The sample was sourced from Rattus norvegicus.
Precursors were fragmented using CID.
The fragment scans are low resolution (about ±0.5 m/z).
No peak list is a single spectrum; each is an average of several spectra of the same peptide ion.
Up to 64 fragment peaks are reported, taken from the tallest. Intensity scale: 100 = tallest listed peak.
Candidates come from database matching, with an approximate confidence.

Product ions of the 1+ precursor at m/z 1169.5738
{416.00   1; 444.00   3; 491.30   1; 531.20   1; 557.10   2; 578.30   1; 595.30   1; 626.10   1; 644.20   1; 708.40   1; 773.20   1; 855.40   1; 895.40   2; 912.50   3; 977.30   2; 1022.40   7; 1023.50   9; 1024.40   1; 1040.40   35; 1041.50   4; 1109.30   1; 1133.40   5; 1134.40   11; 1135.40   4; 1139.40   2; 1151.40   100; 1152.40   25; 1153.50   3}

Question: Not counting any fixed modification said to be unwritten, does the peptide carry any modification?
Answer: No modification to report.

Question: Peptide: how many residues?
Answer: 9 amino acid residues.

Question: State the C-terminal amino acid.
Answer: It is arginine (R).

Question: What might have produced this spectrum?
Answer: EQGFLSFWR
Chance of being right: 0.99

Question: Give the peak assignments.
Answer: 1151.40 = p-H2O, 1040.40 = y8, 1023.50 = y8-NH3, 1041.50 = y8 M+1, 912.50 = y7, 977.30 = b8-H2O, 1024.40 = y8-NH3 M+1

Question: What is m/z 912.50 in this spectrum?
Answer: The ion y7 gives the peak at m/z 912.50; it corresponds to the last 7 residues (GFLSFWR), charge 1+.

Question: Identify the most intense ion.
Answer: m/z 1151.40 is labelled p-H2O, which refers to the whole peptide after loss of water.

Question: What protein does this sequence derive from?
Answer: ADP/ATP translocase 1 (Slc25a4, Q05962), residues 64 to 72.